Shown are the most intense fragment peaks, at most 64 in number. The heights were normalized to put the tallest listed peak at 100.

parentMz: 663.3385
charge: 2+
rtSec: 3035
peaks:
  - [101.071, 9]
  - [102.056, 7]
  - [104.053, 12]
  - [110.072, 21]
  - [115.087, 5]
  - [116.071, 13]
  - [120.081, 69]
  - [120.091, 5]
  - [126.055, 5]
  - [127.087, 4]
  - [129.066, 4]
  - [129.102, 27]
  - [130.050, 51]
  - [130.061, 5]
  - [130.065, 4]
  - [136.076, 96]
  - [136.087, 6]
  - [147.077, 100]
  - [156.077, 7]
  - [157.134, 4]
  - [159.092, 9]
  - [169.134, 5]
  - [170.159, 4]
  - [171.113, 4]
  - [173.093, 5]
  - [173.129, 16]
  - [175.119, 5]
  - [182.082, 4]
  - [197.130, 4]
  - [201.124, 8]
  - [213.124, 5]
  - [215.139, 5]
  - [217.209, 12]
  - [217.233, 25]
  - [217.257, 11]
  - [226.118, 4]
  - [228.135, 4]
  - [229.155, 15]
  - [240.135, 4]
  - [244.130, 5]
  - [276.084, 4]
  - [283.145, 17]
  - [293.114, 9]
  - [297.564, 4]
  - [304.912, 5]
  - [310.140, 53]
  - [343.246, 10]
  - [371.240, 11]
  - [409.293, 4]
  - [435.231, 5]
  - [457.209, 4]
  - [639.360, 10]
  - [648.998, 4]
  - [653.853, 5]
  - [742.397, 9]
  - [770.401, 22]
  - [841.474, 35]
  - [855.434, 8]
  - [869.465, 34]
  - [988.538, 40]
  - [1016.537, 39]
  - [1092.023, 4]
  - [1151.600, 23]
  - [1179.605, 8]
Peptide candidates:
  RTIPNGMVFYQ (near certain)
PTMs: none | Theoretical neutral mass: 1324.6598 Da | Precursor error: +2.0 ppm | Explained intensity: 67% | Backbone bonds with an ion: 6 of 10 | Protein's organism: Hermetia illucens | Observed mass: 1324.662 Da
Identified fragments: 147.077: y1, 136.076: Imm-Y, 120.081: Imm-F, 310.140: y2, 130.050: y1-NH3, 988.538: a9, 1016.537: b9, 841.474: a8, 869.465: b8, 1151.600: a10, 770.401: b7, 104.053: Imm-M, 371.240: b3, 639.360: b6, 343.246: a3, 101.071: Imm-Q, 293.114: y2-NH3, 1179.605: b10, 435.231: b8++, 215.139: int(TI), 197.130: int(TI-H2O), 129.066: y1-H2O, 457.209: y3

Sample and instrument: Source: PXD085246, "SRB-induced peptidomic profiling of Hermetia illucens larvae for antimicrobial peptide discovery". Sample origin: Hermetia illucens. Sample conditions: material: whole larvae; time: fifth-instar larvae, 24 h after challenge; treatment: untreated control; extract: 8 M urea lysate, ultrafiltration filtrate (peptides). Peptides analyzed as is, no protease digest. MS instrument: Q Exactive HF-X | fragmentation: HCD.